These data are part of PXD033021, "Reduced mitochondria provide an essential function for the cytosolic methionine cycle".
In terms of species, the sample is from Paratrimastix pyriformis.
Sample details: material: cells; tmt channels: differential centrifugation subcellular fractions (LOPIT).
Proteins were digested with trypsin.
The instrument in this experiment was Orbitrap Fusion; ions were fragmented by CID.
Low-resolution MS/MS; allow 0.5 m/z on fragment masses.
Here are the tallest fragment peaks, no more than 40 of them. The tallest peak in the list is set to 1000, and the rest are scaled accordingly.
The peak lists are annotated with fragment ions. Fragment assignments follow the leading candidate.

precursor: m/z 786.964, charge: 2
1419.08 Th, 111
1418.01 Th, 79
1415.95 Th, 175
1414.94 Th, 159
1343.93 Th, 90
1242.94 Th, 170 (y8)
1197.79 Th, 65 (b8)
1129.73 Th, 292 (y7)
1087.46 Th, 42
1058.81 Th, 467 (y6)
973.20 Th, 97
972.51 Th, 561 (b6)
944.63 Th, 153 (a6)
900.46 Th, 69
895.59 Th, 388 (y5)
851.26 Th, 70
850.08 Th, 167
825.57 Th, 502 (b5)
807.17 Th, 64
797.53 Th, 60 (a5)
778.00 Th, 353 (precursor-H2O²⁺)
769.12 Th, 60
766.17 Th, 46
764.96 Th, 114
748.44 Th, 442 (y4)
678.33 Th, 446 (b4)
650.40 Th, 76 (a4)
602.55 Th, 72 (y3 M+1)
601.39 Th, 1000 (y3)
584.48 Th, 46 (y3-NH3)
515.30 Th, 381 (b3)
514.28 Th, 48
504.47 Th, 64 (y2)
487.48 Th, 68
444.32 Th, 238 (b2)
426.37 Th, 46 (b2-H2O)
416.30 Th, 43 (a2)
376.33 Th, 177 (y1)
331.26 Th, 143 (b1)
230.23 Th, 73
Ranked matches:
* (+229.16)-TLAYFFPQK(+229.16) | 0.99
Modifications: a TMT 6/10/11-plex tag on the N-terminus and a TMT 6/10/11-plex tag on K9 | Calculated monoisotopic mass: 1571.9117 Da | Explained intensity: 80% | Bonds covered: 8 of 8 | Protein's organism: Paratrimastix pyriformis | Order not shown by the fragments: none